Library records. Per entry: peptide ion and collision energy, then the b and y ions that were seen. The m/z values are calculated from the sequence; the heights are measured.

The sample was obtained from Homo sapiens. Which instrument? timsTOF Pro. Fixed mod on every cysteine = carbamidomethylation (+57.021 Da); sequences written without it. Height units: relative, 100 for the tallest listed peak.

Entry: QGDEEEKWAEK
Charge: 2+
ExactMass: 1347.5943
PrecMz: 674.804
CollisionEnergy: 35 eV
peaks:
  - mz: 276.155
    abundance: 53
    ann: "y2"
  - mz: 301.114
    abundance: 98
    ann: "b3"
  - mz: 533.272
    abundance: 64
    ann: "y4"
  - mz: 661.367
    abundance: 77
    ann: "y5"
  - mz: 790.409
    abundance: 100
    ann: "y6"
  - mz: 1048.495
    abundance: 53
    ann: "y8"
  - mz: 1220.543
    abundance: 10
    ann: "y10"

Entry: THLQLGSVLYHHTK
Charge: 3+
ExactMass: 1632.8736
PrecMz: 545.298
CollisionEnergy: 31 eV
peaks:
  - mz: 239.114
    abundance: 77
    ann: "b2"
  - mz: 352.198
    abundance: 75
    ann: "b3"
  - mz: 385.219
    abundance: 72
    ann: "y3"
  - mz: 449.251
    abundance: 37
    ann: "y7^2+"
  - mz: 480.257
    abundance: 68
    ann: "b4"
  - mz: 492.767
    abundance: 73
    ann: "y8^2+"
  - mz: 522.278
    abundance: 49
    ann: "y4"
  - mz: 593.341
    abundance: 59
    ann: "b5"
  - mz: 625.338
    abundance: 46
    ann: "b11^2+"
  - mz: 685.342
    abundance: 100
    ann: "y5"
  - mz: 737.394
    abundance: 48
    ann: "b7"
  - mz: 744.391
    abundance: 69
    ann: "b13^2+"
  - mz: 798.426
    abundance: 79
    ann: "y6"
  - mz: 897.494
    abundance: 62
    ann: "y7"

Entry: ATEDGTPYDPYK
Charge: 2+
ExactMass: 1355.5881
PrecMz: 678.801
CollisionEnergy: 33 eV
peaks:
  - mz: 310.176
    abundance: 38
    ann: "y2"
  - mz: 407.229
    abundance: 43
    ann: "y3"
  - mz: 417.162
    abundance: 33
    ann: "b4"
  - mz: 522.256
    abundance: 29
    ann: "y4"
  - mz: 575.231
    abundance: 29
    ann: "b6"
  - mz: 685.319
    abundance: 30
    ann: "y5"
  - mz: 782.372
    abundance: 100
    ann: "y6"
  - mz: 883.420
    abundance: 31
    ann: "y7"
  - mz: 940.441
    abundance: 36
    ann: "y8"
  - mz: 1055.468
    abundance: 35
    ann: "y9"
  - mz: 1184.511
    abundance: 26
    ann: "y10"
  - mz: 1285.558
    abundance: 20
    ann: "y11"

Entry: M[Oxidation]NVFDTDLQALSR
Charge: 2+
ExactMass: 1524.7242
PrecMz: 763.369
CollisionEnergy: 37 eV
peaks:
  - mz: 262.086
    abundance: 100
    ann: "b2"
  - mz: 361.154
    abundance: 88
    ann: "b3"
  - mz: 446.272
    abundance: 59
    ann: "y4"
  - mz: 508.222
    abundance: 51
    ann: "b4"
  - mz: 574.331
    abundance: 33
    ann: "y5"
  - mz: 623.249
    abundance: 56
    ann: "b5"
  - mz: 687.415
    abundance: 49
    ann: "y6"
  - mz: 802.442
    abundance: 37
    ann: "y7"
  - mz: 839.324
    abundance: 45
    ann: "b7"
  - mz: 903.489
    abundance: 42
    ann: "y8"
  - mz: 952.408
    abundance: 18
    ann: "b8"
  - mz: 1018.516
    abundance: 32
    ann: "y9"
  - mz: 1165.585
    abundance: 69
    ann: "y10"
  - mz: 1264.588
    abundance: 50
    ann: "b11"
  - mz: 1264.653
    abundance: 13
    ann: "y11"

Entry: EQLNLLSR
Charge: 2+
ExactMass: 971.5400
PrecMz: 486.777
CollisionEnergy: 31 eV
peaks:
  - mz: 262.151
    abundance: 69
    ann: "y2"
  - mz: 375.235
    abundance: 61
    ann: "y3"
  - mz: 488.319
    abundance: 68
    ann: "y4"
  - mz: 602.362
    abundance: 63
    ann: "y5"
  - mz: 715.446
    abundance: 100
    ann: "y6"

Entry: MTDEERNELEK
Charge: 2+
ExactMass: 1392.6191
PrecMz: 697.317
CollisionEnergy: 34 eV
peaks:
  - mz: 276.155
    abundance: 100
    ann: "y2"
  - mz: 348.122
    abundance: 61
    ann: "b3"
  - mz: 518.282
    abundance: 89
    ann: "y4"
  - mz: 762.309
    abundance: 33
    ann: "b6"
  - mz: 917.469
    abundance: 30
    ann: "y7"
  - mz: 1005.394
    abundance: 79
    ann: "b8"
  - mz: 1118.478
    abundance: 37
    ann: "b9"
  - mz: 1247.521
    abundance: 29
    ann: "b10"
  - mz: 1262.586
    abundance: 61
    ann: "y10"

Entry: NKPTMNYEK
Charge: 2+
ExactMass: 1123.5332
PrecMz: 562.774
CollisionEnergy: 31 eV
peaks:
  - mz: 553.262
    abundance: 29
    ann: "y4"
  - mz: 684.302
    abundance: 45
    ann: "y5"
  - mz: 686.329
    abundance: 58
    ann: "b6"
  - mz: 849.392
    abundance: 61
    ann: "b7"
  - mz: 882.403
    abundance: 100
    ann: "y7"

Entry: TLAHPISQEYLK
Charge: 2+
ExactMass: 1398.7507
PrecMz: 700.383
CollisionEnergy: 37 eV
peaks:
  - mz: 423.235
    abundance: 69
    ann: "b4"
  - mz: 423.260
    abundance: 70
    ann: "y3"
  - mz: 552.303
    abundance: 92
    ann: "y4"
  - mz: 767.393
    abundance: 54
    ann: "y6"
  - mz: 977.505
    abundance: 100
    ann: "b9"
  - mz: 977.530
    abundance: 86
    ann: "y8"
  - mz: 1114.589
    abundance: 50
    ann: "y9"
  - mz: 1140.568
    abundance: 46
    ann: "b10"
  - mz: 1185.626
    abundance: 56
    ann: "y10"

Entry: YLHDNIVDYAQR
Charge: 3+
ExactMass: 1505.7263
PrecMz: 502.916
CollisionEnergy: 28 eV
peaks:
  - mz: 303.178
    abundance: 48
    ann: "y2"
  - mz: 414.214
    abundance: 53
    ann: "b3"
  - mz: 529.241
    abundance: 59
    ann: "b4"
  - mz: 537.278
    abundance: 66
    ann: "y4"
  - mz: 643.283
    abundance: 100
    ann: "b5"
  - mz: 652.305
    abundance: 88
    ann: "y5"
  - mz: 751.373
    abundance: 32
    ann: "y6"
  - mz: 756.367
    abundance: 35
    ann: "b6"

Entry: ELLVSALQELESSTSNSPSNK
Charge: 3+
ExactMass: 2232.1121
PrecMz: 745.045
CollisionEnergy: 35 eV
peaks:
  - mz: 261.156
    abundance: 56
    ann: "y2"
  - mz: 356.218
    abundance: 74
    ann: "b3"
  - mz: 445.241
    abundance: 46
    ann: "y4"
  - mz: 455.286
    abundance: 26
    ann: "b4"
  - mz: 613.356
    abundance: 60
    ann: "b6"
  - mz: 646.315
    abundance: 55
    ann: "y6"
  - mz: 834.395
    abundance: 40
    ann: "y8"
  - mz: 854.498
    abundance: 43
    ann: "b8"
  - mz: 921.427
    abundance: 100
    ann: "y9"
  - mz: 983.541
    abundance: 60
    ann: "b9"
  - mz: 1008.459
    abundance: 38
    ann: "y10"
  - mz: 1137.502
    abundance: 42
    ann: "y11"
  - mz: 1250.586
    abundance: 35
    ann: "y12"